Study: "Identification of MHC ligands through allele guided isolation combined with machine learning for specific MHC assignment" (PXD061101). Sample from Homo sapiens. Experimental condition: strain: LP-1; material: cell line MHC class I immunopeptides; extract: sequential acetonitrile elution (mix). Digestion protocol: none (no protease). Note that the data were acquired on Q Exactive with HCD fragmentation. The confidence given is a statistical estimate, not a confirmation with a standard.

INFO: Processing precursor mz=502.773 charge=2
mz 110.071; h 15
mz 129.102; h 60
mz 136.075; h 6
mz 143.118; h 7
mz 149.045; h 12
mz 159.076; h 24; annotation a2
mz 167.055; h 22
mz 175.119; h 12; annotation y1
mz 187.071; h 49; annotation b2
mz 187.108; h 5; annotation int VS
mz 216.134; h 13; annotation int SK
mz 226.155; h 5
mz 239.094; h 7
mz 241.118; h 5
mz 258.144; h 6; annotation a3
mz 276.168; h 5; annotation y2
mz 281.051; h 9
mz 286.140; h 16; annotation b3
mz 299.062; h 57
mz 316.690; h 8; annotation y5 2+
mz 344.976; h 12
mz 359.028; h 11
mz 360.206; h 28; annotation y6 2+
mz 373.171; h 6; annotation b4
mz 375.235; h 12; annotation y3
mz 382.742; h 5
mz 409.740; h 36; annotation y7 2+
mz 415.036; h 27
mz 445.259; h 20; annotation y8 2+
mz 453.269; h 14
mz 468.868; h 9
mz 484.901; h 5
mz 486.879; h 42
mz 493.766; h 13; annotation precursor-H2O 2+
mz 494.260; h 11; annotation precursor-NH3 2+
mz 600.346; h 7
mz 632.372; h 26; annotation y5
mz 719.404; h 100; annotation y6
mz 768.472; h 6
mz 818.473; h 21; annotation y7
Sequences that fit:
1. DAVSKEVTR (0.99)
Molecular formula: C41H73N13O16 | Matched intensity: 54% | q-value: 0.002 | Source protein: Translocon-associated protein subunit gamma (SSR3, Q9UNL2) | Protein positions: 94-102 | Observed mass: 1003.531 Da